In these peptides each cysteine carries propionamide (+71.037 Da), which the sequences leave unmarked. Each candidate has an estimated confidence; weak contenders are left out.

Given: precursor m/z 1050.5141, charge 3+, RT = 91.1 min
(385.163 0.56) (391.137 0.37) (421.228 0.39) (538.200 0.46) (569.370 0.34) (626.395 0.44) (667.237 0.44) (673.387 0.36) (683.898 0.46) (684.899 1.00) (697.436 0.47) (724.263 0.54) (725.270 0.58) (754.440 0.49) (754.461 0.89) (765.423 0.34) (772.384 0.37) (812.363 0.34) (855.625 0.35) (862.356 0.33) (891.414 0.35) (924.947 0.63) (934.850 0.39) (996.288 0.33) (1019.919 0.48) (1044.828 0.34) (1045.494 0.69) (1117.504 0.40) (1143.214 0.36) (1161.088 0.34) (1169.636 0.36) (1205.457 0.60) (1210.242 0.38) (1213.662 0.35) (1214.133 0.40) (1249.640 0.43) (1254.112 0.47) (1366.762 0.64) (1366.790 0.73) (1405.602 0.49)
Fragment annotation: y5 569.370, y6 +G 626.395, y7 +A 697.436, y8 +G 754.461, y14 1366.762, y14²⁺ 683.898, y15²⁺ +Y 765.423, y23²⁺ 1213.662, b4 538.200, b5 +E 667.237, b6 +G 724.263, b12 1405.602, precursor-NH3³⁺ 1044.828
Match: M(ox)DQFEGPPPNYINTYPTDLSVGAGPAILR, high, 90%
Elemental formula: C141H213N35O45S
Calculated mass: 3148.5176 Da
Matched intensity: 33%
Bond coverage: 10 of 28
Source protein: DmX-like protein 2 (DMXL2, Q8TDJ6)
Residues: 2561-2589
Stretches of unproven order: M1-F4, P7-I12, N13-T14, P16-V21, P25-R29

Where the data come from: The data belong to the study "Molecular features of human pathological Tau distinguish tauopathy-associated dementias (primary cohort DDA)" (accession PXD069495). The sample was sourced from Homo sapiens. Sample conditions: material: cerebral cortex; clinical group: chronic traumatic encephalopathy; extract: sarkosyl-insoluble fraction. Digested with trypsin. Mass spectrometer used: timsTOF Pro.